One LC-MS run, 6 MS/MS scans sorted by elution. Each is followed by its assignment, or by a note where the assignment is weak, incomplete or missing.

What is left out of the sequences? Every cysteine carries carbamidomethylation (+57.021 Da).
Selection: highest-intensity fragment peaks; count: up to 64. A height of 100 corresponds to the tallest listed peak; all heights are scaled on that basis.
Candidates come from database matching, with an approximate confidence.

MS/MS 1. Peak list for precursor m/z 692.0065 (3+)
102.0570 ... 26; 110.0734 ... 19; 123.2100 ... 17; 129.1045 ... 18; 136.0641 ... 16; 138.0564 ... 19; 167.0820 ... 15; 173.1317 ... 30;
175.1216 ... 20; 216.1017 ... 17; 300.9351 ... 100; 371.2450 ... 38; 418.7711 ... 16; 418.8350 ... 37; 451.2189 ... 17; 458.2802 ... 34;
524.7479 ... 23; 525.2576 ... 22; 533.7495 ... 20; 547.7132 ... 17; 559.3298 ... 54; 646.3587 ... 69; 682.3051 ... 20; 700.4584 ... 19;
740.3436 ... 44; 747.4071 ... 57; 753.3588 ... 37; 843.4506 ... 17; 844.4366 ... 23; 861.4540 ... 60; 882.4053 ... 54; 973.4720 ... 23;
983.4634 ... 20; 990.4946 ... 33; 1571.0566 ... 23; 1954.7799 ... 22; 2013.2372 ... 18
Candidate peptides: no reliable match
Neutral mass: 2072.998 Da

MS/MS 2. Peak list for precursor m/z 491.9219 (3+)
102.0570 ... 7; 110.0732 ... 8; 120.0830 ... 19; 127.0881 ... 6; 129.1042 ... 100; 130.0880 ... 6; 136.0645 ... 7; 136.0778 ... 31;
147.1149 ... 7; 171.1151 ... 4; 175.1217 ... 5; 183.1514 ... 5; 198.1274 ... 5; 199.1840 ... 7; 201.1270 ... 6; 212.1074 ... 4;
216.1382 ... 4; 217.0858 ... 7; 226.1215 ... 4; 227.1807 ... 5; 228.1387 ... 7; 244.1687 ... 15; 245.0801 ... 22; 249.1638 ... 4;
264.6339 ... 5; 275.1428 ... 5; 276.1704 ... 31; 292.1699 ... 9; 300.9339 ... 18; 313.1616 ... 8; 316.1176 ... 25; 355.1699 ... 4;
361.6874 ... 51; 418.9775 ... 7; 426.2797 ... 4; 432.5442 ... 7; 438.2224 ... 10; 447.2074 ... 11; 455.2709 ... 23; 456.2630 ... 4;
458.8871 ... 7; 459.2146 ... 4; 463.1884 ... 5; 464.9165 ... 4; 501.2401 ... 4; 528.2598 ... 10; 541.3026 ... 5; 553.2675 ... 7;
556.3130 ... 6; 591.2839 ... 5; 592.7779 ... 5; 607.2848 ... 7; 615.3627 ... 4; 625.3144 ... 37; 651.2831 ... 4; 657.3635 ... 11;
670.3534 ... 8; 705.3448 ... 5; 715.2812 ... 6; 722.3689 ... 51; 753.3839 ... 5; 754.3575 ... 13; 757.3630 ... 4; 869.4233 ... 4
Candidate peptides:
1. KSPIDEM[Oxidation]TTPNPK 0.90
Modifications: oxidation on M7 | Chemical formula: C62H104N16O23S | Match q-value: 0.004 | Neutral mass: 1472.744 Da
What each peak is:
102.0570 ... 7 immonium E; 110.0732 ... 8 ?; 120.0830 ... 19 ?; 127.0881 ... 6 ?; 129.1042 ... 100 y1-H2O; 130.0880 ... 6 y1-NH3; 136.0645 ... 7 ?; 136.0778 ... 31 ?;
147.1149 ... 7 y1; 171.1151 ... 4 ?; 175.1217 ... 5 ?; 183.1514 ... 5 ?; 198.1274 ... 5 b2-H2O; 199.1840 ... 7 ?; 201.1270 ... 6 ?; 212.1074 ... 4 ?;
216.1382 ... 4 b2; 217.0858 ... 7 ?; 226.1215 ... 4 ?; 227.1807 ... 5 ?; 228.1387 ... 7 y4++; 244.1687 ... 15 y2; 245.0801 ... 22 ?; 249.1638 ... 4 ?;
264.6339 ... 5 ?; 275.1428 ... 5 ?; 276.1704 ... 31 ?; 292.1699 ... 9 ?; 300.9339 ... 18 ?; 313.1616 ... 8 ?; 316.1176 ... 25 ?; 355.1699 ... 4 ?;
361.6874 ... 51 ?; 418.9775 ... 7 ?; 426.2797 ... 4 b4; 432.5442 ... 7 ?; 438.2224 ... 10 ?; 447.2074 ... 11 ?; 455.2709 ... 23 y4; 456.2630 ... 4 ?;
458.8871 ... 7 ?; 459.2146 ... 4 ?; 463.1884 ... 5 ?; 464.9165 ... 4 ?; 501.2401 ... 4 b9-H2O++; 528.2598 ... 10 ?; 541.3026 ... 5 b5; 553.2675 ... 7 ?;
556.3130 ... 6 y5; 591.2839 ... 5 ?; 592.7779 ... 5 ?; 607.2848 ... 7 b11-NH3++; 615.3627 ... 4 ?; 625.3144 ... 37 ?; 651.2831 ... 4 ?; 657.3635 ... 11 y6;
670.3534 ... 8 b6; 705.3448 ... 5 ?; 715.2812 ... 6 ?; 722.3689 ... 51 ?; 753.3839 ... 5 b7-CH4SO; 754.3575 ... 13 ?; 757.3630 ... 4 ?; 869.4233 ... 4 ?

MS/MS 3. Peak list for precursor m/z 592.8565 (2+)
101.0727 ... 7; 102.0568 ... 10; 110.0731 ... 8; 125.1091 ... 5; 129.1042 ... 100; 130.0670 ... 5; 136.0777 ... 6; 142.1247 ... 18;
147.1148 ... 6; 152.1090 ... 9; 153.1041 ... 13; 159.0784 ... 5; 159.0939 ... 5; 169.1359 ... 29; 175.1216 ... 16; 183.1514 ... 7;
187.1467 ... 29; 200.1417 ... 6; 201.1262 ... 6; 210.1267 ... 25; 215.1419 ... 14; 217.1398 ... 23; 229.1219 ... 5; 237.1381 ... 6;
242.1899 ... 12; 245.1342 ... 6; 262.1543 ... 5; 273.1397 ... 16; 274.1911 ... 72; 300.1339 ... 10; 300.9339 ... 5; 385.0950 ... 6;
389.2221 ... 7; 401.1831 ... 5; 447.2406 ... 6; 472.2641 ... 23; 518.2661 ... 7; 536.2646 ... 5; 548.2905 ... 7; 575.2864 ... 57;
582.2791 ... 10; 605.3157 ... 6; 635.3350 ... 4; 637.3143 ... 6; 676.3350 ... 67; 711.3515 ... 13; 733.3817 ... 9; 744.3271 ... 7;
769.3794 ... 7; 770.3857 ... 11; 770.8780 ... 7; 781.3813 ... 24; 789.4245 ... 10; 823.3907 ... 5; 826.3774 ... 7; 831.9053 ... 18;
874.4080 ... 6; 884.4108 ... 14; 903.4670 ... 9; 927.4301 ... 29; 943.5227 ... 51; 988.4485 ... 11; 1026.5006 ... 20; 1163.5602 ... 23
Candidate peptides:
1. LKPIQEISEK 0.65
Neutral mass: 1183.698 Da
What each peak is:
101.0727 ... 7 immonium Q; 102.0568 ... 10 immonium E; 110.0731 ... 8 ?; 125.1091 ... 5 ?; 129.1042 ... 100 y1-H2O; 130.0670 ... 5 ?; 136.0777 ... 6 ?; 142.1247 ... 18 ?;
147.1148 ... 6 y1; 152.1090 ... 9 ?; 153.1041 ... 13 ?; 159.0784 ... 5 ?; 159.0939 ... 5 ?; 169.1359 ... 29 ?; 175.1216 ... 16 ?; 183.1514 ... 7 ?;
187.1467 ... 29 ?; 200.1417 ... 6 ?; 201.1262 ... 6 ?; 210.1267 ... 25 ?; 215.1419 ... 14 ?; 217.1398 ... 23 ?; 229.1219 ... 5 ?; 237.1381 ... 6 ?;
242.1899 ... 12 b2; 245.1342 ... 6 ?; 262.1543 ... 5 ?; 273.1397 ... 16 ?; 274.1911 ... 72 ?; 300.1339 ... 10 ?; 300.9339 ... 5 ?; 385.0950 ... 6 ?;
389.2221 ... 7 ?; 401.1831 ... 5 ?; 447.2406 ... 6 ?; 472.2641 ... 23 y8++; 518.2661 ... 7 ?; 536.2646 ... 5 ?; 548.2905 ... 7 ?; 575.2864 ... 57 ?;
582.2791 ... 10 ?; 605.3157 ... 6 y5; 635.3350 ... 4 ?; 637.3143 ... 6 ?; 676.3350 ... 67 ?; 711.3515 ... 13 ?; 733.3817 ... 9 y6; 744.3271 ... 7 ?;
769.3794 ... 7 ?; 770.3857 ... 11 ?; 770.8780 ... 7 ?; 781.3813 ... 24 ?; 789.4245 ... 10 ?; 823.3907 ... 5 ?; 826.3774 ... 7 ?; 831.9053 ... 18 ?;
874.4080 ... 6 ?; 884.4108 ... 14 ?; 903.4670 ... 9 ?; 927.4301 ... 29 ?; 943.5227 ... 51 y8; 988.4485 ... 11 ?; 1026.5006 ... 20 ?; 1163.5602 ... 23 ?
Further peaks fit a co-eluting peptide: LMKENEENLTGEDVR, charge 3, m/z 592.96; its peaks: y1 175.1216, b2 245.1342, y2 274.1911, y3 389.2221, y4 518.2661, y5 575.2864, y6 676.3350, y7 789.4245, b7 874.4080, y8 903.4670, b8 988.4485

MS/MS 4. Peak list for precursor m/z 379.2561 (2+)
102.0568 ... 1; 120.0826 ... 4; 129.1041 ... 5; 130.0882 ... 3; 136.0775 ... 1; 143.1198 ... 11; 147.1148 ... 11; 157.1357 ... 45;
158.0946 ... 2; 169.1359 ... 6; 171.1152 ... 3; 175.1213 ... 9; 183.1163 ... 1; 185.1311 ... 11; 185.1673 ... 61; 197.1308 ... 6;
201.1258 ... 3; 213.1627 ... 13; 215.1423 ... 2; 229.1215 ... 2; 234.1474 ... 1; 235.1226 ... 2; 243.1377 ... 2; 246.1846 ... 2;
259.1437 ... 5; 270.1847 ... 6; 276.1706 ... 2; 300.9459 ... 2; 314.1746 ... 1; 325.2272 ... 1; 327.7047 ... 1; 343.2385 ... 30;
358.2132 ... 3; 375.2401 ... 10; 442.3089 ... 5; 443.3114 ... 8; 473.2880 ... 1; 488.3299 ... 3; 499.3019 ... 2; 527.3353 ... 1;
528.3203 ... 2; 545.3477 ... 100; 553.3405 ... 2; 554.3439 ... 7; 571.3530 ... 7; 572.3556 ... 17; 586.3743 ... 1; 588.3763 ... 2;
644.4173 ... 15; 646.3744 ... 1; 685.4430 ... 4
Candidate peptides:
1. LVGIVTR 0.95
Modifications: none | Chemical formula: C34H64N10O9 | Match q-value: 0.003 | Neutral mass: 756.498 Da
What each peak is:
102.0568 ... 1 ?; 120.0826 ... 4 ?; 129.1041 ... 5 ?; 130.0882 ... 3 ?; 136.0775 ... 1 ?; 143.1198 ... 11 GI-CO internal; 147.1148 ... 11 ?; 157.1357 ... 45 ?;
158.0946 ... 2 y1-NH3; 169.1359 ... 6 ?; 171.1152 ... 3 GI internal; 175.1213 ... 9 y1; 183.1163 ... 1 VT-H2O internal; 185.1311 ... 11 ?; 185.1673 ... 61 a2; 197.1308 ... 6 ?;
201.1258 ... 3 VT internal; 213.1627 ... 13 b2; 215.1423 ... 2 ?; 229.1215 ... 2 ?; 234.1474 ... 1 ?; 235.1226 ... 2 ?; 243.1377 ... 2 ?; 246.1846 ... 2 ?;
259.1437 ... 5 y2-NH3; 270.1847 ... 6 b3; 276.1706 ... 2 y2; 300.9459 ... 2 ?; 314.1746 ... 1 ?; 325.2272 ... 1 ?; 327.7047 ... 1 ?; 343.2385 ... 30 ?;
358.2132 ... 3 y3-NH3; 375.2401 ... 10 y3; 442.3089 ... 5 ?; 443.3114 ... 8 ?; 473.2880 ... 1 ?; 488.3299 ... 3 y4; 499.3019 ... 2 ?; 527.3353 ... 1 y5-H2O;
528.3203 ... 2 y5-NH3; 545.3477 ... 100 y5; 553.3405 ... 2 ?; 554.3439 ... 7 ?; 571.3530 ... 7 ?; 572.3556 ... 17 ?; 586.3743 ... 1 ?; 588.3763 ... 2 ?;
644.4173 ... 15 y6; 646.3744 ... 1 ?; 685.4430 ... 4 ?
Further peaks fit a co-eluting peptide: ALEVPVK, charge 2, m/z 378.24; its peaks: y1 147.1148, b2 185.1311, y2 246.1846, b3 314.1746, y3 343.2385, y4 442.3089, y5 571.3530

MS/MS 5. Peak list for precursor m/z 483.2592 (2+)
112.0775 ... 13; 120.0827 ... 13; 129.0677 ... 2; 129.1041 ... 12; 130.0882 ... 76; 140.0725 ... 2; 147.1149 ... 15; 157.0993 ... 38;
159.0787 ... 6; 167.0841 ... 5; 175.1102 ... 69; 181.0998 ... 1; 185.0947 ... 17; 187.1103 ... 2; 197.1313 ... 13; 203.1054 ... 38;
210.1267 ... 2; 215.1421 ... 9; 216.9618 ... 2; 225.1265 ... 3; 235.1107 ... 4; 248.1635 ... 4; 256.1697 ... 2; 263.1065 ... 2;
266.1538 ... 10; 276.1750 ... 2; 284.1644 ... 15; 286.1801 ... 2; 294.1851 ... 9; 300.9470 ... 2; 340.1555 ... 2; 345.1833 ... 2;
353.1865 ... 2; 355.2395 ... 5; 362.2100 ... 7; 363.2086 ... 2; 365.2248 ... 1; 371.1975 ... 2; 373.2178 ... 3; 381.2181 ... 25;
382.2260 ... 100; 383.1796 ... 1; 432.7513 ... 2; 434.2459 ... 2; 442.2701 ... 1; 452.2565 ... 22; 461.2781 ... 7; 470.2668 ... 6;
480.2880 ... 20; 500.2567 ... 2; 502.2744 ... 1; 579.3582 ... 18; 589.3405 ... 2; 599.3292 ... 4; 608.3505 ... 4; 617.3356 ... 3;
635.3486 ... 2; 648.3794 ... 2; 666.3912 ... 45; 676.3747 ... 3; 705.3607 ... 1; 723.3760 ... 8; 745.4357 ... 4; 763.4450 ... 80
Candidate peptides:
1. EIDFVNTK 0.95
Modifications: none | Chemical formula: C43H68N10O15 | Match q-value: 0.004 | Neutral mass: 964.504 Da
What each peak is:
112.0775 ... 13 ?; 120.0827 ... 13 immonium F; 129.0677 ... 2 ?; 129.1041 ... 12 y1-H2O; 130.0882 ... 76 y1-NH3; 140.0725 ... 2 ?; 147.1149 ... 15 y1; 157.0993 ... 38 ?;
159.0787 ... 6 ?; 167.0841 ... 5 ?; 175.1102 ... 69 ?; 181.0998 ... 1 ?; 185.0947 ... 17 ?; 187.1103 ... 2 ?; 197.1313 ... 13 ?; 203.1054 ... 38 ?;
210.1267 ... 2 ?; 215.1421 ... 9 a2; 216.9618 ... 2 ?; 225.1265 ... 3 b2-H2O; 235.1107 ... 4 ?; 248.1635 ... 4 y2; 256.1697 ... 2 ?; 263.1065 ... 2 ?;
266.1538 ... 10 ?; 276.1750 ... 2 ?; 284.1644 ... 15 ?; 286.1801 ... 2 ?; 294.1851 ... 9 ?; 300.9470 ... 2 ?; 340.1555 ... 2 b3-H2O; 345.1833 ... 2 y3-NH3;
353.1865 ... 2 y6-H2O++; 355.2395 ... 5 ?; 362.2100 ... 7 y3; 363.2086 ... 2 ?; 365.2248 ... 1 ?; 371.1975 ... 2 ?; 373.2178 ... 3 ?; 381.2181 ... 25 ?;
382.2260 ... 100 ?; 383.1796 ... 1 ?; 432.7513 ... 2 ?; 434.2459 ... 2 ?; 442.2701 ... 1 ?; 452.2565 ... 22 ?; 461.2781 ... 7 y4; 470.2668 ... 6 ?;
480.2880 ... 20 ?; 500.2567 ... 2 ?; 502.2744 ... 1 ?; 579.3582 ... 18 ?; 589.3405 ... 2 ?; 599.3292 ... 4 ?; 608.3505 ... 4 y5; 617.3356 ... 3 ?;
635.3486 ... 2 ?; 648.3794 ... 2 ?; 666.3912 ... 45 ?; 676.3747 ... 3 ?; 705.3607 ... 1 y6-H2O; 723.3760 ... 8 y6; 745.4357 ... 4 ?; 763.4450 ... 80 ?
Further peaks fit a co-eluting peptide: TTPSVVSFK, charge 2, m/z 483.28; its peaks: b2 203.1054, y2 294.1851, y3 381.2181, y4 480.2880, y5 579.3582, y6 666.3912, y7 763.4450

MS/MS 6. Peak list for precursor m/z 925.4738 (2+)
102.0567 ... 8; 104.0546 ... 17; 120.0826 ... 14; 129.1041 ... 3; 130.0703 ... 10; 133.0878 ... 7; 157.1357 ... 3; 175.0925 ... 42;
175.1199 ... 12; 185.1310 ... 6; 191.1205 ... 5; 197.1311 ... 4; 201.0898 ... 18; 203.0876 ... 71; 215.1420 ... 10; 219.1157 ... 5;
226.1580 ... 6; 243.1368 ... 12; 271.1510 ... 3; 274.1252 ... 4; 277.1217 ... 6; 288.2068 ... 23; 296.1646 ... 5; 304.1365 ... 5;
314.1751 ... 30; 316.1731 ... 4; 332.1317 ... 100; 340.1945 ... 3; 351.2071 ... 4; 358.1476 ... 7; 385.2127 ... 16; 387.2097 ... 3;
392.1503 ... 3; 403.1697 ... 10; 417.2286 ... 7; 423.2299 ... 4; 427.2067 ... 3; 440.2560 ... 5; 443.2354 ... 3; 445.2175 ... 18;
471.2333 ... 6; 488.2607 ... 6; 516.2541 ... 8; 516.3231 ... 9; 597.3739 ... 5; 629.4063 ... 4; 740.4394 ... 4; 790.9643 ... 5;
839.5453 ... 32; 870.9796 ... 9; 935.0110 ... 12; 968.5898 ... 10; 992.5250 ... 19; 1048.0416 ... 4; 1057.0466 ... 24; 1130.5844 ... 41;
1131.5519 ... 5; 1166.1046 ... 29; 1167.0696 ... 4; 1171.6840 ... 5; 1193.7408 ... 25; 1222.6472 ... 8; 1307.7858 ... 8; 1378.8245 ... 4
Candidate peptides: unassigned
Neutral mass: 1848.933 Da

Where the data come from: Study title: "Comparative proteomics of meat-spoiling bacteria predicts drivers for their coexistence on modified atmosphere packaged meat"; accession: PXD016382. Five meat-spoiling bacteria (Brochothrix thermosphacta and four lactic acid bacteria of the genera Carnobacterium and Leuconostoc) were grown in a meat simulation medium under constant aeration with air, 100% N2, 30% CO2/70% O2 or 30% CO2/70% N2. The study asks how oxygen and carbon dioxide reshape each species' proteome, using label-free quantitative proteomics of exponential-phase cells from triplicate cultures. The proteins had been digested by trypsin. Acquired on Q Exactive HF-X with HCD.